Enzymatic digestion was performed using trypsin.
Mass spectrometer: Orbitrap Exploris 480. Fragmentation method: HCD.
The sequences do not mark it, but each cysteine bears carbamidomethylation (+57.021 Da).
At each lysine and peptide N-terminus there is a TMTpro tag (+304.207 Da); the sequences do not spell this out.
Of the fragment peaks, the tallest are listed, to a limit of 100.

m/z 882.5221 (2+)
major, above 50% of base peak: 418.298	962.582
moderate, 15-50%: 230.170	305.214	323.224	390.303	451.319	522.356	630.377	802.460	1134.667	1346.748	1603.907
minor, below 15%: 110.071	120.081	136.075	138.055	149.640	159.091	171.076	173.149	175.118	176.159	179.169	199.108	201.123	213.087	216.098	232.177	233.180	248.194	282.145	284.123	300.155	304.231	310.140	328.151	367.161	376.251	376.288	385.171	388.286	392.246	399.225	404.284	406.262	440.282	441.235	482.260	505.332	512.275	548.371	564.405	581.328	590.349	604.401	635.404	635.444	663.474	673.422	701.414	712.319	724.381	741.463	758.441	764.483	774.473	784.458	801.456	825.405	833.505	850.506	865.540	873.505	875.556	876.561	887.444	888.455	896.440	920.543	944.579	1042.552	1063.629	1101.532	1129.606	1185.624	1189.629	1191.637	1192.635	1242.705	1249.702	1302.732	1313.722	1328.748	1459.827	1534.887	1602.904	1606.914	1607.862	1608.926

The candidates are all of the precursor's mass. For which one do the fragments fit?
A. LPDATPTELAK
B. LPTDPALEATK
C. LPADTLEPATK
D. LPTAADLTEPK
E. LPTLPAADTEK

Choose A, LPDATPTELAK. b and y ions with a match: 15 for A, 6 for B, 9 for C, 7 for D and 5 for E.

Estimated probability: 99%
Peak assignments: {"int TP": 199.108, "int PD": 213.087, "int TPT-18": 282.145, "int PDA": 284.123, "int TPT": 300.155, "tag ion": 305.214, "int PTE-18": 310.140, "int PTE": 328.151, "int PDAT": 385.171, "a1": 390.303, "b1": 418.298, "int PTEL": 441.235, "y1": 451.319, "y2-17": 505.332, "y2": 522.356, "b3": 630.377, "y3": 635.444, "a4": 673.422, "b4": 701.414, "y4": 764.483, "b5-18": 784.458, "b5": 802.460, "y6-18": 944.579, "y6": 962.582, "y7": 1063.629, "b8": 1129.606, "y8": 1134.667, "y9": 1249.702, "b10": 1313.722, "y10": 1346.748}